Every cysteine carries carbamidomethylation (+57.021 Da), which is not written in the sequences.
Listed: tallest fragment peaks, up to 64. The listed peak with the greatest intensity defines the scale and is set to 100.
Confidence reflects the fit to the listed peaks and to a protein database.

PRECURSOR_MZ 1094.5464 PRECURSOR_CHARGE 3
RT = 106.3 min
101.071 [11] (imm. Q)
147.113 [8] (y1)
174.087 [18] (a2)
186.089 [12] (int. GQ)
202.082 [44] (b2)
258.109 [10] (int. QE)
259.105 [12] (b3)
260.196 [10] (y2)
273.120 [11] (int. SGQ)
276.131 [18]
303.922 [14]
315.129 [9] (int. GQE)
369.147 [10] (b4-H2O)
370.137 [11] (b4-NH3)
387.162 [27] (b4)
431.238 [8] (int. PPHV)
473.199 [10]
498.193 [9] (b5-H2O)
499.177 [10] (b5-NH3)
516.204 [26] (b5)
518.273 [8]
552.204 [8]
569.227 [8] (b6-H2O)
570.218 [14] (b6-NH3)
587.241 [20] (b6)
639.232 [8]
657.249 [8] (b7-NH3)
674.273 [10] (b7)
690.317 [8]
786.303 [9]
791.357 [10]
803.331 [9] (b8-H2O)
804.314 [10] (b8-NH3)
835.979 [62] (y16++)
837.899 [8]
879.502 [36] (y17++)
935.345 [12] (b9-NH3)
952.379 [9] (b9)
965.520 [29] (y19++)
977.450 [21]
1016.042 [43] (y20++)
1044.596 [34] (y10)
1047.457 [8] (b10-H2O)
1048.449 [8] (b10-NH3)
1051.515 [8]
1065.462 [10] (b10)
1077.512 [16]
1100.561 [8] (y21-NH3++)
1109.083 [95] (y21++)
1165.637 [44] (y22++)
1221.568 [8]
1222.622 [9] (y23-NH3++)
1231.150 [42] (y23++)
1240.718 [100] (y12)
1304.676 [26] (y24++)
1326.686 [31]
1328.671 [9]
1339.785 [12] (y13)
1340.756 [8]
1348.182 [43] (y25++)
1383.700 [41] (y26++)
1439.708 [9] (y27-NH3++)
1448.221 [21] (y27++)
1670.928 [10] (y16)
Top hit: NSGQEASFMIWTGDSPPHVPVPELSTGTVIK (prob. 0.99)
Modified residues: none
Error: +3.0 ppm
Bond coverage: 18 of 30
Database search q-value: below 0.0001
Protein: Cyclic GMP-AMP phosphodiesterase SMPDL3A (Smpdl3a, P70158)
Residues: 94-124
Observed mass: 3280.617 Da
Stretches of unproven order: N1-S2, G13-D14, P16-H18, P20-V21, P22-V29

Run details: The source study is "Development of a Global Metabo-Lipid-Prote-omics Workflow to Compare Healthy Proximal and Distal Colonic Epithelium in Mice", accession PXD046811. Sample species: Mus musculus. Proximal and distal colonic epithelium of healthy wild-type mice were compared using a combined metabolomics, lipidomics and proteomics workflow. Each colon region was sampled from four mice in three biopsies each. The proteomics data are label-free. Sample details: genotype: wild type; health: healthy. Digest: trypsin. Which instrument and fragmentation? Q Exactive HF-X and HCD.